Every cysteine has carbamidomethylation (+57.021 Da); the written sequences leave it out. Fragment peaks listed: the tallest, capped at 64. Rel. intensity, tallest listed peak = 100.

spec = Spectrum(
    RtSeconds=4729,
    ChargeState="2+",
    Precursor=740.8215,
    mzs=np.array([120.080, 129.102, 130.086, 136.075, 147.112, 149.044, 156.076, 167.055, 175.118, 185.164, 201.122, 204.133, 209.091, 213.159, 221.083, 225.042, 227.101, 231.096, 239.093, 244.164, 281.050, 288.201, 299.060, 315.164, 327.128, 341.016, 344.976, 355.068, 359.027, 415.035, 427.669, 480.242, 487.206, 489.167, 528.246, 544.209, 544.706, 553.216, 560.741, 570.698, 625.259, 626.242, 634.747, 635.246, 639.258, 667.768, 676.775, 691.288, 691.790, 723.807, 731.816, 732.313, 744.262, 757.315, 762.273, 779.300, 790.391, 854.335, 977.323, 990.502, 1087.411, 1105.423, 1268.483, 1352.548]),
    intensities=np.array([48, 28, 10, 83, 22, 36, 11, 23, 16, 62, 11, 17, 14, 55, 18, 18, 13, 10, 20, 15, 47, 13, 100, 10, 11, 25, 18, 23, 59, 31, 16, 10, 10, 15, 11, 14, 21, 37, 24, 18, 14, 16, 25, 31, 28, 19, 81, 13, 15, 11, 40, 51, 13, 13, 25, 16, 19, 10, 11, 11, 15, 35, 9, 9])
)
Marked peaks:
- Imm-F, 120.080
- y1-H2O, 129.102
- y1-NH3, 130.086
- Imm-Y, 136.075
- y1, 147.112
- a2, 185.164
- y2, 204.133
- b2, 213.159
- y3-H2O, 315.164
- y4, 480.242
- y9-H2O²⁺, 544.209
- y9-NH3²⁺, 544.706
- y9²⁺, 553.216
- y10²⁺, 634.747
- y10²⁺+i, 635.246
- y11²⁺, 691.288
- y11²⁺+i, 691.790
- precursor-H2O²⁺, 731.816
- precursor-NH3²⁺, 732.313
- b7, 854.335
- y9-H2O, 1087.411
- y9, 1105.423
- y10, 1268.483
Best hit: VLYPNDNFFEGK and a calcium ion in place of two protons (+37.947 Da), position not fixed by the fragments
Certainty: 90%
Observed mass: 1479.628 Da

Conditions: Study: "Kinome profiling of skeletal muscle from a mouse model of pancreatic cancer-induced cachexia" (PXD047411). Organism(s): Mus musculus. Experimental condition: strain: C57BL/6J; material: quadriceps muscle; extract: multiplexed kinase inhibitor bead enrichment. The peptides result from digestion with trypsin. The fragmentation method was HCD, and the measurements were made on Q Exactive HF.